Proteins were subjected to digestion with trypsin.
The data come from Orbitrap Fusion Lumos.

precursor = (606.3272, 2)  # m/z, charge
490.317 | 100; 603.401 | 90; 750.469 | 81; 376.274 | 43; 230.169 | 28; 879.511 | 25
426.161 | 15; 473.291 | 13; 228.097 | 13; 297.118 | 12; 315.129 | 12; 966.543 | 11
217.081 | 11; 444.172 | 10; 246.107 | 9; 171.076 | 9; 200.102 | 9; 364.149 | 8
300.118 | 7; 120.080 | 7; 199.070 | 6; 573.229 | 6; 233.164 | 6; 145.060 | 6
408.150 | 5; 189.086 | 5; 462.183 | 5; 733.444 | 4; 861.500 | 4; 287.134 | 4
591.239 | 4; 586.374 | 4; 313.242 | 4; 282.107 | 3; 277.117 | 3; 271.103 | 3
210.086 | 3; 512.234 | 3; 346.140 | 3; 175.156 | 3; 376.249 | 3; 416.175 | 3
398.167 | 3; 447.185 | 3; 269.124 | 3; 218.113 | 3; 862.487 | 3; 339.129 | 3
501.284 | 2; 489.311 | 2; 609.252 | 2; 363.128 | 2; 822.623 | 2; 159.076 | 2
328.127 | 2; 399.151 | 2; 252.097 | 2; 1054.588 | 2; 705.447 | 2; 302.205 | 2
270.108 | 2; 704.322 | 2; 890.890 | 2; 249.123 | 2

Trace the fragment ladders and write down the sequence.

The neutral mass of the precursor (m/z 606.3272, 2+) is 1210.640 Da.

Beginning at water plus a proton (19.018), read the y ions from the C-terminus:
y1 376.274: +357.256 = K(+229.16)
y2 490.317: +114.043 = N
y3 603.401: +113.084 = L/I
y4 750.469: +147.068 = F
y5 879.511: +129.042 = E
y6 966.543: +87.032 = S
Gap between the last y ion and the whole peptide (MH+): 245.10 = an unread stretch

The b series goes from the N-terminus, and its starting value is a proton (1.007):
b2 145.060: +144.053 = a gap that may be G + S (this step gives no order)
b3 246.107: +101.047 = T
b5 462.183: +216.076 = a gap that may be D + T, or E + S (this step gives no order)
b6 609.252: +147.069 = F
Mass difference, last b ion to MH+ minus H2O: 584.38 = an unread stretch

Reading, N- to C-terminus: (144.053 Da)TSEFLNK[+229.1629] (unresolved stretches are given as masses). L stands for leucine or isoleucine, which have the same mass.

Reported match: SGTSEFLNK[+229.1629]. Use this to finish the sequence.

SG accounts for the 144.053 gap (calc. 144.053).
The peptide's calculated mass is 1210.640 Da.

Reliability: very high
Peaks accounted for: 120.080: F immonium; 145.060: b2; 159.076: GT internal; 171.076: TS-H2O internal; 189.086: TS internal; 199.070: SE-H2O internal; 217.081: SE internal; 218.113: a3; 228.097: b3-H2O; 230.169: intact tag; 246.107: b3; 249.123: EF-CO internal; 277.117: EF internal; 315.129: b4-H2O; 346.140: SEF-H2O internal; 364.149: SEF internal; 376.274: y1; 444.172: b5-H2O; 462.183: b5; 473.291: y2-NH3; 490.317: y2; 586.374: y3-NH3; 591.239: b6-H2O; 603.401: y3; 609.252: b6; 704.322: b7-H2O; 733.444: y4-NH3; 750.469: y4; 861.500: y5-H2O; 862.487: y5-NH3; 879.511: y5; 966.543: y6